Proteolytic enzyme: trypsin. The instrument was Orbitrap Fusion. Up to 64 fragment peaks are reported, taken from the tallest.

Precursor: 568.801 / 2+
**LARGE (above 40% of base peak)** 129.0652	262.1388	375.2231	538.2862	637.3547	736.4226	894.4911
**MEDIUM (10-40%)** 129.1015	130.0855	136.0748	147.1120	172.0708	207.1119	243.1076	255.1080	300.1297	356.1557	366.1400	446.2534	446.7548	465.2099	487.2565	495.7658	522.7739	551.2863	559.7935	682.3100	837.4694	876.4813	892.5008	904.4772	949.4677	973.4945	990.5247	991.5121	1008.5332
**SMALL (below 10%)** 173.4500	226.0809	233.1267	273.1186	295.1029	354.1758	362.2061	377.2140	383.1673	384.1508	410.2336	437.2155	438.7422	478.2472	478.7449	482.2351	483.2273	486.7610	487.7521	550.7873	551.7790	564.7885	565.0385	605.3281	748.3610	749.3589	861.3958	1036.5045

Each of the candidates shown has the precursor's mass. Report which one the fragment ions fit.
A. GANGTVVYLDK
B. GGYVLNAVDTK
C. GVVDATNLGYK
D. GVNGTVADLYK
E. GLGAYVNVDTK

A

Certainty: near certain, 99%
Annotated peaks: 129.0652 b2, 129.1015 y1-18, 130.0855 y1-17, 136.0748 Y immonium, 147.1120 y1, 172.0708 int. NG, 226.0809 b3-17, 243.1076 b3, 255.1080 int. NGT-18, 262.1388 y2, 273.1186 int. NGT, 300.1297 b4, 362.2061 int. VVY, 375.2231 y3, 383.1673 b5-18, 384.1508 b5-17, 410.2336 y7-18^2+, 438.7422 y8-18^2+, 482.2351 b6-18, 495.7658 y9-18^2+, 538.2862 y4, 559.7935 p-18^2+, 637.3547 y5, 736.4226 y6, 837.4694 y7, 876.4813 y8-18, 894.4911 y8, 990.5247 y9-18, 991.5121 y9-17, 1008.5332 y9